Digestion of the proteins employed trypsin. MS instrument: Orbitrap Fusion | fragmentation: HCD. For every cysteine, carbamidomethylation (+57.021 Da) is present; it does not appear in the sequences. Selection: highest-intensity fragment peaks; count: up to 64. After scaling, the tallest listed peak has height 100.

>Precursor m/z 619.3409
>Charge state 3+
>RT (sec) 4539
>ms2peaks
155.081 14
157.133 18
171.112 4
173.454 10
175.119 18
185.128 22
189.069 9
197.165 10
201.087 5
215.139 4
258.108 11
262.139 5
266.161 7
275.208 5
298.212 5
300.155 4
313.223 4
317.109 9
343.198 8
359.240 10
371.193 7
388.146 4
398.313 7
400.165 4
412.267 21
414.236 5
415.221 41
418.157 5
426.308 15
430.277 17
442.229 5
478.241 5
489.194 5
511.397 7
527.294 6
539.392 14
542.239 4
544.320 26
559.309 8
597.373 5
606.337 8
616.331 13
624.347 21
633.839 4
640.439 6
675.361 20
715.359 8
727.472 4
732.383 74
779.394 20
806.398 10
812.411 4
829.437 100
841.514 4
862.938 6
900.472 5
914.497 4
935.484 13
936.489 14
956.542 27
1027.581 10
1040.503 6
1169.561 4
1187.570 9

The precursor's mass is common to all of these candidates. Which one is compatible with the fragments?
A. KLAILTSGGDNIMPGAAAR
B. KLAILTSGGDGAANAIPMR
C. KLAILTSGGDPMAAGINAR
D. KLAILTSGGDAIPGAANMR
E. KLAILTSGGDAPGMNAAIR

Option E: KLAILTSGGDAPGMNAAIR. b and y ion matches: 9 for A, 9 for B, 10 for C, 12 for D and 17 for E.

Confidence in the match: high
Fragment assignments: 829.437: y8 | 732.383: y7 | 415.221: y8²⁺ | 956.542: b10 | 544.320: y5 | 185.128: int LA | 412.267: y4-H2O | 675.361: y6 | 175.119: y1 | 157.133: int LA-CO | 430.277: y4 | 426.308: b4 | 155.081: int PG | 539.392: b5 | 359.240: y3 | 1027.581: b11 | 317.109: int SGGD | 715.359: y7-NH3 | 511.397: a5 | 398.313: a4 | 527.294: y5-NH3 | 640.439: b6 | 442.229: y9-NH3²⁺ | 298.212: int LAI | 900.472: y9 | 215.139: int LT | 313.223: b3 | 400.165: int PGMN | 727.472: b7 | 841.514: b9 | 542.239: int PGMNAA | 812.411: y8-NH3
Probable co-eluting peptide: MGIGVYGPSLDK (2+, m/z 618.82): 189.069: b2 | 262.139: y2 | 559.309: y5 | 616.331: y6 | 779.394: y7 | 935.484: y9